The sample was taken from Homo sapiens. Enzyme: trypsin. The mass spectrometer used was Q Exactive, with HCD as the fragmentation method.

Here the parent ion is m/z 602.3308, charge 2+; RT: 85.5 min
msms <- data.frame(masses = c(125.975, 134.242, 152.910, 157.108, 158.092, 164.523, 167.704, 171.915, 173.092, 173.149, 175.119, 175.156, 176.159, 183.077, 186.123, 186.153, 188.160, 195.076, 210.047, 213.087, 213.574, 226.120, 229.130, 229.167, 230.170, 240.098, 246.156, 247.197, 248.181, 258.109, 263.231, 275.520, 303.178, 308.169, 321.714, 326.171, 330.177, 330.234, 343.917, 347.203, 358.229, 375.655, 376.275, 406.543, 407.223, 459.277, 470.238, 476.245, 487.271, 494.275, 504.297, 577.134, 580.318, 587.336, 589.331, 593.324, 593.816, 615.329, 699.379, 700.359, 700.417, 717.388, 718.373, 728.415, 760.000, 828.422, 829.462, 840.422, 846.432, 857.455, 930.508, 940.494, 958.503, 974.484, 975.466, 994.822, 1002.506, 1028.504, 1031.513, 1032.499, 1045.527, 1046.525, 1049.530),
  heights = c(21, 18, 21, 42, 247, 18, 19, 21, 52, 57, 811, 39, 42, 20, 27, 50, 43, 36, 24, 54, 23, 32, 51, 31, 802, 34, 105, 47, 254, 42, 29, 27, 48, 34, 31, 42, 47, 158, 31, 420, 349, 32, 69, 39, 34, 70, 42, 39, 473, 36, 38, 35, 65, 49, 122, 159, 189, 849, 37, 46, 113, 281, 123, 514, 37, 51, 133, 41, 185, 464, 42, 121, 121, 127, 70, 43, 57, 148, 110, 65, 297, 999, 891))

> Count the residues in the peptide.
8 residues in total.

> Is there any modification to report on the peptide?
Yes. To report: a TMT 6/10/11-plex tag on the N-terminus.

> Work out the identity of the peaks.
615.329: b(3), 175.119: y(1), 230.170: whole tag, 728.415: b(4), 487.271: b(2), 857.455: b(5), 347.203: y(3), 358.229: b(1), 717.388: y(6), 158.092: y(1)-NH3, 593.816: p-NH3++, 846.432: y(7), 593.324: p-H2O++, 330.234: a(1), 829.462: a(5), 589.331: y(5), 940.494: b(6)-H2O, 958.503: b(6), 700.417: a(4), 246.156: y(2), 459.277: a(2), 173.092: TA internal, 229.130: y(2)-NH3, 828.422: y(7)-H2O, 587.336: a(3), 330.177: y(3)-NH3, 700.359: y(6)-NH3, 157.108: y(1)-H2O, 930.508: a(6), 258.109: EQ internal, 840.422: b(5)-NH3, 476.245: y(4), 699.379: y(6)-H2O, 240.098: EQ-H2O internal

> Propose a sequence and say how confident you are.
1. (tmt)-QEQLETAR (almost certain)